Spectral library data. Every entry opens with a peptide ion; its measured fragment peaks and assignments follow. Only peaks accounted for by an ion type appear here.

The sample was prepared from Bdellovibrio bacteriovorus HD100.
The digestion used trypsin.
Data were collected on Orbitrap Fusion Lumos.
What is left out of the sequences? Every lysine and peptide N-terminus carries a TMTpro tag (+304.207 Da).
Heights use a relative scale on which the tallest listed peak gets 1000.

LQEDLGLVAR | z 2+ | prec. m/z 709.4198
175.119: 216 [y1] | 229.129: 73 [y2-NH3] | 246.156: 43 [y2] | 284.197: 28 [internal-LGL] | 305.214: 80 [intact tag] |
328.198: 35 [y3-NH3] | 345.224: 34 [y3] | 373.134: 24 [internal-QED] | 390.304: 91 [a1] | 418.298: 252 [b1] |
458.309: 28 [y4] | 515.330: 90 [y5] | 546.356: 85 [b2] | 628.413: 1000 [y6] | 675.400: 59 [b3] |
700.412: 38 [precursor-H2O 2+] | 700.909: 59 [precursor-NH3 2+] | 743.440: 145 [y7] | 790.426: 430 [b4] | 872.482: 81 [y8] |
903.508: 69 [b5] | 960.531: 356 [b6] | 983.518: 41 [y9-NH3] | 1000.540: 217 [y9] | 1045.621: 38 [a7] |
1073.614: 177 [b7] | 1172.691: 64 [b8]
How sure: 0.99